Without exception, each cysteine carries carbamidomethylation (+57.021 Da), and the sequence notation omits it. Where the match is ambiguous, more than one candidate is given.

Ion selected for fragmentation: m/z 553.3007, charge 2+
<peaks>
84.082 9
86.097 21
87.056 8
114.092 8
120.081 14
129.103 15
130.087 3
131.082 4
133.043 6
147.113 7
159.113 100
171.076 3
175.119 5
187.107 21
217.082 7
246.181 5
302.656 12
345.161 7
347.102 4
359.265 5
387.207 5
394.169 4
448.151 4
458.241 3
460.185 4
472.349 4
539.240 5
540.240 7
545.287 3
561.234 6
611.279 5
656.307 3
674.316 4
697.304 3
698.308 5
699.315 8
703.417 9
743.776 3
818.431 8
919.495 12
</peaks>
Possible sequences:
1. SVTDACLLVK - 99%
Mods: only the fixed ones | Formula: C47H84N12O16S | Monoisotopic mass: 1104.5849 Da | Precursor error: +1.8 ppm | Explained intensity: 68% | Cleavages seen: 6 of 9 | Protein's organism: Echinococcus multilocularis | Order not fixed by the main ion series: S1-V2, T3-D4, A5-C6
What each peak is:
- 84.08: imm. K-NH3
- 86.10: imm. L/I
- 129.10: y1-H2O
- 130.09: y1-NH3
- 133.04: imm. C(cam)
- 147.11: y1
- 159.11: a2
- 187.11: b2
- 217.08: int. TD
- 246.18: y2
- 345.16: int. ACL
- 347.10: int. DAC
- 359.27: y3
- 387.21: int. CLL
- 448.15: int. TDAC
- 458.24: int. ACLL
- 460.19: int. DACL
- 472.35: y4
- 703.42: y6
- 919.50: y8

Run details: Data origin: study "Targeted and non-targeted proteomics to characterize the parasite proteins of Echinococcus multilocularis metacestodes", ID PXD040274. The analysed material came from Echinococcus multilocularis. Recorded for this sample: material: metacestode vesicle tissue; method: nanoLC C18, Q Exactive, data-dependent label-free. The protease used was trypsin. The data were collected using HCD fragmentation.